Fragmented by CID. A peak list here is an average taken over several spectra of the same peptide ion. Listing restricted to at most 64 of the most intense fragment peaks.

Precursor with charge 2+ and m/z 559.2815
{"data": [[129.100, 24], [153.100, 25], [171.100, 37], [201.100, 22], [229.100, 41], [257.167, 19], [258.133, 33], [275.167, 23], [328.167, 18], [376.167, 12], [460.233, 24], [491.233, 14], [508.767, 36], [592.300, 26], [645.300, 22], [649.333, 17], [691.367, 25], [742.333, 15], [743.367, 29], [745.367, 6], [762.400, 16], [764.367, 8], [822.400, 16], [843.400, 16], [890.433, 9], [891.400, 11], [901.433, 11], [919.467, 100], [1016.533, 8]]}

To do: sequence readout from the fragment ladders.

Neutral mass 1116.548 Da (precursor m/z 559.2815, 2+).

y series, read from the C-terminus, starting from water plus a proton (19.018):
y2 275.167: +256.149 = tentatively K + Q, order unknown
y4 491.233: +216.066 = tentatively D + T, or E + S, order unknown
y5 592.300: +101.067 = T
y6 691.367: +99.067 = V
y7 822.400: +131.033 = M
y8 919.467: +97.067 = P
y9 1016.533: +97.066 = P
Between the last y ion and the whole peptide (MH+): 101.02 = T

Result: TPPMVT<216.066><256.149>, incomplete where a mass is shown.

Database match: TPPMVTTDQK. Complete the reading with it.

TD weighs 216.075, for the gap of 216.066.
QK weighs 256.154, for the gap of 256.149.
The whole peptide comes to 1116.549 Da, against 1116.548 measured.

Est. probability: 0.99
Peak identities: y1-H2O at 129.100; int(PM) at 229.100; y2-H2O at 257.167; y2 at 275.167; int(PMV) at 328.167; y8^2+ at 460.233; y4 at 491.233; y9^2+ at 508.767; y5 at 592.300; int(PMVTTD) at 645.300; y6 at 691.367; y7 at 822.400; b8 at 843.400; y8-H2O at 901.433; y8 at 919.467; y9 at 1016.533